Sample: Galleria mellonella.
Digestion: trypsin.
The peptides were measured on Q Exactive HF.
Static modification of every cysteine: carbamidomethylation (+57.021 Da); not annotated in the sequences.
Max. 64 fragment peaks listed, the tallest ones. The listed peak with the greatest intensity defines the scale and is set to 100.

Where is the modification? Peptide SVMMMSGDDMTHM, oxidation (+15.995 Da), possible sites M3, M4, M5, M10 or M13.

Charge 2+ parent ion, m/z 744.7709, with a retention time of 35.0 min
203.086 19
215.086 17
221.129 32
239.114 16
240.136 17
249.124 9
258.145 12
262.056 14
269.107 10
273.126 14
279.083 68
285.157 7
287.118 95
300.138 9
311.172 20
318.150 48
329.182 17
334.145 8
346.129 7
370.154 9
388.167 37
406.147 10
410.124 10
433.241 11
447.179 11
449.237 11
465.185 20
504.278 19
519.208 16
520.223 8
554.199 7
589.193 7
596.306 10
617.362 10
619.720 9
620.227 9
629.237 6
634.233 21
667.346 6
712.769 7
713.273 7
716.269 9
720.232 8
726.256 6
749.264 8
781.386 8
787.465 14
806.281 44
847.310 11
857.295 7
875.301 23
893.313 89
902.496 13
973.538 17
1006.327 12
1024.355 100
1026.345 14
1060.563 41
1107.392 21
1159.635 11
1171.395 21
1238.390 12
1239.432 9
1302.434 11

The modification is assigned to M4: SVMM[+15.9949]MSGDDMTHM. There is a fit between b3 at 318.150 and y10 at 1171.395 and M4, and none between b3 at 318.150 and y10 at 1171.395 and M3. The signal assigned to b4 at 465.185 and y9 at 1024.355 is compatible with M4 and not with M5. Ion(s) y7 at 806.281, y8 at 893.313 and y9 at 1024.355: match for M4, no match for M10.

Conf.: 0.98
Matched peaks:
  1024.355 y9
  287.118 y2
  893.313 y8
  279.083 internal MM[+15.9949]
  318.150 b3
  806.281 y7
  388.167 y3
  875.301 y8-H2O
  1107.392 y10-CH4SO
  634.233 y5
  1171.395 y10
  465.185 b4
  519.208 y4
  239.114 internal TH
  447.179 b4-H2O
  1302.434 y11
  410.124 internal MM[+15.9949]M
  269.107 y2-H2O
  370.154 y3-H2O
  300.138 b3-H2O
  749.264 y6
  713.273 precursor-CH4SO++ 13C
  712.769 precursor-CH4SO++